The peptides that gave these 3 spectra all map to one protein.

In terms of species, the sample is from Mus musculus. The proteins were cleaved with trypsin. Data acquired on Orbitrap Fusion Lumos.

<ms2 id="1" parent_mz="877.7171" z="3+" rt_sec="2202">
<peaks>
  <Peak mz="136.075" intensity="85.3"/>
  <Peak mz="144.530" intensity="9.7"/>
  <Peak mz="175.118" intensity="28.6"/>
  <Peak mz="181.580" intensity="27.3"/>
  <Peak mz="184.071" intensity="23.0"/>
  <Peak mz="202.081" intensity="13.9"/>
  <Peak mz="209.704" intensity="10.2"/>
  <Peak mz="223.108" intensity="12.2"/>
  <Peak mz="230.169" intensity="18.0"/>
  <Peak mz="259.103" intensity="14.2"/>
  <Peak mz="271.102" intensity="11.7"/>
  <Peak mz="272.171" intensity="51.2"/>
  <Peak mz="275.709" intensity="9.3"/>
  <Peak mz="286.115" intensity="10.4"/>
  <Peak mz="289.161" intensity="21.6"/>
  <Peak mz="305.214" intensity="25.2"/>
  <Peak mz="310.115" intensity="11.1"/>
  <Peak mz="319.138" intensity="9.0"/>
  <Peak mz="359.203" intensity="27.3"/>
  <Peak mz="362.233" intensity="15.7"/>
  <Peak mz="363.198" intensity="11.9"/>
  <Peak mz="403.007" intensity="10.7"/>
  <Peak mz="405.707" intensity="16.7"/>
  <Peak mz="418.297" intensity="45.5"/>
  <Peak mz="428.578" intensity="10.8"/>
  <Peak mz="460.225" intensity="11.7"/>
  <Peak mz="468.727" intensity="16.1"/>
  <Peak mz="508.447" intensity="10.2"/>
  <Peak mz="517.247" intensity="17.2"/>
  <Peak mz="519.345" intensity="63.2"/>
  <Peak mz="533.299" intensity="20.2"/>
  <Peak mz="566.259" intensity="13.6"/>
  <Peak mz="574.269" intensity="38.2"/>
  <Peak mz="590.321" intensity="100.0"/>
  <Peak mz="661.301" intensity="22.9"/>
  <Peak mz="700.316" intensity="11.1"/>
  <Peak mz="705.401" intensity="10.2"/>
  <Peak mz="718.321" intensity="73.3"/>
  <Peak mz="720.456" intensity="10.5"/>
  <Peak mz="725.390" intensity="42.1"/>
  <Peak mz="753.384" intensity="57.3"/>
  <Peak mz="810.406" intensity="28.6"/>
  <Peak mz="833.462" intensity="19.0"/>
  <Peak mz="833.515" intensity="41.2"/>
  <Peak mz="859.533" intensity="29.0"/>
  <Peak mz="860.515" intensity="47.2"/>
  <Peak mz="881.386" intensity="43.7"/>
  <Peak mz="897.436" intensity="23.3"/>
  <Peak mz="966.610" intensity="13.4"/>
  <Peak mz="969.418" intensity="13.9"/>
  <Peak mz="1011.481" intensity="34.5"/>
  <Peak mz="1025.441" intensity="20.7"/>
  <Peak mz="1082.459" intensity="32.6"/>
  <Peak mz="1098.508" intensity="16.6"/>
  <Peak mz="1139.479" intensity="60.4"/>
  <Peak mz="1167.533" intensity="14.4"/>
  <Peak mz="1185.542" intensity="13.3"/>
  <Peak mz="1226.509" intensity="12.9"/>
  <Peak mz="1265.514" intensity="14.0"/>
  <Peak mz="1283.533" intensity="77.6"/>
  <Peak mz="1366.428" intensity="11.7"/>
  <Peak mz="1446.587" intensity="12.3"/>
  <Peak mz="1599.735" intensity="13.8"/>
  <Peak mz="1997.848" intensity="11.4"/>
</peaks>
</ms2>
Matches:
* (+304.21)-GGGGGYGSGGSSYGSGGGSYGSGGGGGGGR (confidence 99%)
Peak labels: 136.075 imm Y, 175.118 y1, 184.071 GSG-18 internal, 202.081 GSG internal, 259.103 GSGG internal, 289.161 y3, 305.214 cleaved tag, 362.233 b1, 460.225 y6, 517.247 y7, 533.299 b4, 574.269 y8, 590.321 b5, 661.301 y9, 700.316 y10-18, 718.321 y10, 725.390 a6, 753.384 b6, 810.406 b7, 881.386 y11, 897.436 b8, 1011.481 b10, 1025.441 y13, 1082.459 y14, 1098.508 b11, 1139.479 y15, 1167.533 b12-18, 1185.542 b12, 1226.509 y16, 1265.514 y17-18, 1283.533 y17, 1446.587 y18

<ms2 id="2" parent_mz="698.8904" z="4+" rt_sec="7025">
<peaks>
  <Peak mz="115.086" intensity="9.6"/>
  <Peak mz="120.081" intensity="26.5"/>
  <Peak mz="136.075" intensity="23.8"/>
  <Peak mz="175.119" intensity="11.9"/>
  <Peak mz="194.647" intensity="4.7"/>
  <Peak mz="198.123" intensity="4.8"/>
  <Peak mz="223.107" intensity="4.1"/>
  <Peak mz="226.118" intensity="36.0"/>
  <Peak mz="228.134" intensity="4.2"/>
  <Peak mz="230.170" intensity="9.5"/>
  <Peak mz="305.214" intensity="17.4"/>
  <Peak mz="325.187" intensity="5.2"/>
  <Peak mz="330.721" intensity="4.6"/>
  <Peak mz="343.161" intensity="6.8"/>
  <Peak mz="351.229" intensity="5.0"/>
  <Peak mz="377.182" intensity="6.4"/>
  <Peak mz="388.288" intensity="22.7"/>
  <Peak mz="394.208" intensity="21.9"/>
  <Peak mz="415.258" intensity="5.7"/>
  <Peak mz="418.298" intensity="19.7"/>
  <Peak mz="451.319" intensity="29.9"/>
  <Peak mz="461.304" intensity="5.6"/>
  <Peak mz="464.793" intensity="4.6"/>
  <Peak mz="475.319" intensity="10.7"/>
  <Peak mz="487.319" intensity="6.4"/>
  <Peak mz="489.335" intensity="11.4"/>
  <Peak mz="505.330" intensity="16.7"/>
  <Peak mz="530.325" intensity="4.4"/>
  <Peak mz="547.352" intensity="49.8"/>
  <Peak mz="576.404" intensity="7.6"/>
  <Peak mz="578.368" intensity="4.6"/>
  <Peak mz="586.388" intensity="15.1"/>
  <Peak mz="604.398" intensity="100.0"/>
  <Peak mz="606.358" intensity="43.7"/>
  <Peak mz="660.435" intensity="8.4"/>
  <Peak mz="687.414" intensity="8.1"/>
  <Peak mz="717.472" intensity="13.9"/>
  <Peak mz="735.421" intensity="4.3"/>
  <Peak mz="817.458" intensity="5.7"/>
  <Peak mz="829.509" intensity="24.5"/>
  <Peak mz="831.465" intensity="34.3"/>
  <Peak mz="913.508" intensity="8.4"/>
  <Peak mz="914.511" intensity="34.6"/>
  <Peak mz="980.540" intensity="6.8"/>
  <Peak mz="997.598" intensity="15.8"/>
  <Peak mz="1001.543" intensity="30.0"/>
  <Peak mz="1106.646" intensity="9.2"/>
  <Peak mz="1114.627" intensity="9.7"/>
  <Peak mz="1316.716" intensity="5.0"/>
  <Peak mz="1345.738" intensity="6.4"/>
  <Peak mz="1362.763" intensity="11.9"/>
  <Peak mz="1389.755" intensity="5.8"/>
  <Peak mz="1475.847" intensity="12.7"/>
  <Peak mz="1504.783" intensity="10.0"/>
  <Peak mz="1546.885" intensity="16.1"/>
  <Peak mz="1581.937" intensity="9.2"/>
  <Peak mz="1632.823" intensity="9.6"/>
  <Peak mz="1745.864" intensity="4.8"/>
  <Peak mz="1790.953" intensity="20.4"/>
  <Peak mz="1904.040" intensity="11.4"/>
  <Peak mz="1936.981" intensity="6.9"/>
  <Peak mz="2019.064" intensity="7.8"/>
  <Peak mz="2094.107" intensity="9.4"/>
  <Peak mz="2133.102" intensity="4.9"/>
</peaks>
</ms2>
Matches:
* NK(+304.21)LNDLEDALQQAK(+304.21)EDLAR (confidence 99%)
Peak labels: 175.119 y1, 305.214 cleaved tag, 330.721 b3(2+), 343.161 LND internal, 530.325 b2-17, 547.352 b2, 660.435 b3, 831.465 y12(2+), 1106.646 y7, 1345.738 y9-17, 1362.763 y9, 1475.847 y10, 1546.885 y11, 1790.953 y13, 1904.040 y14, 2019.064 y15, 2133.102 y16

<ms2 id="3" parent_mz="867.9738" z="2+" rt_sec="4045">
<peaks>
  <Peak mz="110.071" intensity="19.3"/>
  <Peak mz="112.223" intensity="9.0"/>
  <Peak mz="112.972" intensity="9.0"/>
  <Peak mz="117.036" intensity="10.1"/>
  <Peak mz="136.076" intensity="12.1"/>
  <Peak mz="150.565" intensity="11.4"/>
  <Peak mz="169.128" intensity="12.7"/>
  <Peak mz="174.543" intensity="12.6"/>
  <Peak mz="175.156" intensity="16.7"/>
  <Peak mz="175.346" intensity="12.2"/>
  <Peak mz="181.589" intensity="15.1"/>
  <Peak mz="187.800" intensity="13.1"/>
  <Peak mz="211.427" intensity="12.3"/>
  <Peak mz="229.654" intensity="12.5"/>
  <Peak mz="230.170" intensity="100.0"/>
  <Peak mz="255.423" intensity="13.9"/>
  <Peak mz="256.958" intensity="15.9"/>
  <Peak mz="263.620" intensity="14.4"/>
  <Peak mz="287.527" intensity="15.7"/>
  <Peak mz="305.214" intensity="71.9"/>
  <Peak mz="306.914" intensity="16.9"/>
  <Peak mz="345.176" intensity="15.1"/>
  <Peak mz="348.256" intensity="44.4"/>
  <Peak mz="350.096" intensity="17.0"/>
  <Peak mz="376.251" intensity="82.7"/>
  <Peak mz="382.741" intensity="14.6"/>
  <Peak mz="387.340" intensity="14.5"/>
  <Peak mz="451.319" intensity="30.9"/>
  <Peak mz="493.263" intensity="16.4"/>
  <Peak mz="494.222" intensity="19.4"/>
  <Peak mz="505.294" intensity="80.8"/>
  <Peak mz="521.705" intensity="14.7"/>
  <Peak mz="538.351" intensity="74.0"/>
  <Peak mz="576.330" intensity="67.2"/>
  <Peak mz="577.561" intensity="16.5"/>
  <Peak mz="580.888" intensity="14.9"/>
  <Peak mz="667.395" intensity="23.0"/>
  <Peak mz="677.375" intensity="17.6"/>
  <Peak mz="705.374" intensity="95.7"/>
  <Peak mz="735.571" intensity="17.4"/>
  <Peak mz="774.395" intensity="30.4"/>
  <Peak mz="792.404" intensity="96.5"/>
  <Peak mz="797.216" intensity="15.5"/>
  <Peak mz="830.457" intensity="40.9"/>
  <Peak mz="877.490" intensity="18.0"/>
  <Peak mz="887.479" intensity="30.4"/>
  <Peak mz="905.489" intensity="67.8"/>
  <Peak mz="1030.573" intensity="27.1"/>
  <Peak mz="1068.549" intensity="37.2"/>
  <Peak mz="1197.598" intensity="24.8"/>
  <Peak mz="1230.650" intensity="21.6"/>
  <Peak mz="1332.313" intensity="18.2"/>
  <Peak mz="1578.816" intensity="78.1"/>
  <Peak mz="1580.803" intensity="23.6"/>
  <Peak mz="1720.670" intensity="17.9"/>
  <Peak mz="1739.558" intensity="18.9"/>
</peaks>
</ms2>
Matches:
* (+304.21)-AEAESLYQ(+0.98)SK(+304.21) (confidence 99%)
Peak labels: 136.076 imm Y, 305.214 cleaved tag, 348.256 a1, 376.251 b1, 451.319 y1, 505.294 b2, 538.351 y2, 576.330 b3, 667.395 y3, 677.375 a4, 705.374 b4, 774.395 b5-18, 792.404 b5, 830.457 y4, 877.490 a6, 887.479 b6-18, 905.489 b6, 1030.573 y6, 1068.549 b7, 1197.598 b8, 1230.650 y8

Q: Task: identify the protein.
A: Keratin, type II cytoskeletal 1 (KRT1, P04264, Homo sapiens).

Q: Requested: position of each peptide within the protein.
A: AEAESLYQSK (367-376), NKLNDLEDALQQAKEDLAR (442-460), GGGGGYGSGGSSYGSGGGSYGSGGGGGGGR (520-549).

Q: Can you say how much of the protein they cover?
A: They cover 9% of the protein, 59 of its 644 residues.